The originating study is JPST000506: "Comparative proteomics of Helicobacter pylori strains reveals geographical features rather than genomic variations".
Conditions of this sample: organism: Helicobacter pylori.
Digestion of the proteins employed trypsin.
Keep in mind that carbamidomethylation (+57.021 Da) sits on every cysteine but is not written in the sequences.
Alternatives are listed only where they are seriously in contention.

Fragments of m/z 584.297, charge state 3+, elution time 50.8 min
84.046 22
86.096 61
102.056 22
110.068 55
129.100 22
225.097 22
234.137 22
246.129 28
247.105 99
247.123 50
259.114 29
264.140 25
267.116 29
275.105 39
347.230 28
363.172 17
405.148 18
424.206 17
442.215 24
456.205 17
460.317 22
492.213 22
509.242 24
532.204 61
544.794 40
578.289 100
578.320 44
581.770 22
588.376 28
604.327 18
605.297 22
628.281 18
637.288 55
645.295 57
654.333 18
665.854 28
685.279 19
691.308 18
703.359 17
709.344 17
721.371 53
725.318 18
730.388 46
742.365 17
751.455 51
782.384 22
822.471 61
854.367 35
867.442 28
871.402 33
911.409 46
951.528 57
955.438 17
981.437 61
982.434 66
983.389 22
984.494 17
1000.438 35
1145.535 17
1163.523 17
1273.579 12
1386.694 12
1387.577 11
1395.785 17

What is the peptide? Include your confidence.
QYEEIHEAYQILSK, near certain

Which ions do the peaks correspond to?
ion	m/z
y3+	347.230
y4+	460.317
y5+	588.376
y7+	822.471
y8+	951.528
y9++	544.794
y11++	665.854
y12++	730.388
b8+	1000.438
b9+	1163.523
y12-H2O++	721.371
b2-NH3+	275.105
b4-H2O+	532.204
b5-H2O+	645.295
b7-H2O+	911.409
b7-H2O++	456.205
b8-H2O+	982.434
b8-NH3++	492.213
b10-H2O+	1273.579
b10-H2O++	637.288
a2+	264.140
prec-H2O+++	578.289
int(AYQ)	363.172
int(EEIH)	509.242
immonium E-H2O	84.046
immonium L/I	86.096
immonium E	102.056

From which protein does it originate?
SabA N-terminal extracellular adhesion domain-containing protein (BB413_06415, A0A2A6XFS6, Helicobacter pylori), residues 182 to 195 (shared; other genes: 2).

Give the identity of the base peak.
m/z 578.289 is identified as prec-H2O+++, representing the whole peptide after loss of water.

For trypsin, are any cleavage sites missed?
No site was missed.

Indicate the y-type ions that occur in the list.
y3, y4, y5, y7, y8, y9, y11 and y12.